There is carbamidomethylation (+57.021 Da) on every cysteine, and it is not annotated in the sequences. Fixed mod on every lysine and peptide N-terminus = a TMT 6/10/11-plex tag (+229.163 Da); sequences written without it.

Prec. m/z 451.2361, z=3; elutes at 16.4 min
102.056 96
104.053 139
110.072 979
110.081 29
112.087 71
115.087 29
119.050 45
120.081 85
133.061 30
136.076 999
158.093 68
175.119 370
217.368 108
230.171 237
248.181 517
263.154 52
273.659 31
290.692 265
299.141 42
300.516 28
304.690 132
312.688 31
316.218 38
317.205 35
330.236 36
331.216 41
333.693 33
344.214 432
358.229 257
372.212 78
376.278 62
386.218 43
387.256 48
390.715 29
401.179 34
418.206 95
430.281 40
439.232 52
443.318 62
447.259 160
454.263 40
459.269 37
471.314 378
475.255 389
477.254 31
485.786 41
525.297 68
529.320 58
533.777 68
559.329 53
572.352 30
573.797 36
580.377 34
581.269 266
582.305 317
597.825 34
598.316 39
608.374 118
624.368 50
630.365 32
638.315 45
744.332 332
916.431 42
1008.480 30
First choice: QLHYYNER
Assignment confidence: near certain, 99%
Molecular formula: C58[13C]4H91N16[15N]O17; Precursor mass error: -1.4 ppm; Explained intensity: 54%; Backbone bonds with an ion: 6 of 7; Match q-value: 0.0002; Observed mass: 1350.686 Da; Stretches of unproven order: N6-E7
Peak assignments: 175.12 [y1], 418.21 [y3], 581.27 [y4], 744.33 [y5], 358.23 [b1], 471.31 [b2], 608.37 [b3], 304.69 [b3++], 386.22 [b4++], 158.09 [y1-NH3], 401.18 [y3-NH3], 330.24 [a1], 443.32 [a2], 580.38 [a3], 102.06 [imm(E)], 110.07 [imm(H)], 112.09 [imm(R-NH3)], 136.08 [imm(Y)], 230.17 [tag ion]

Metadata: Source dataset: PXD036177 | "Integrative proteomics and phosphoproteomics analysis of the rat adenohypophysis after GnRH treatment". Species: Rattus norvegicus. Sample conditions: material: adenohypophysis; multiplexed conditions: negative control and GnRH (gonadorelin) treated. Peptides were generated by digestion with trypsin. MS instrument: Q Exactive HF | fragmentation: HCD.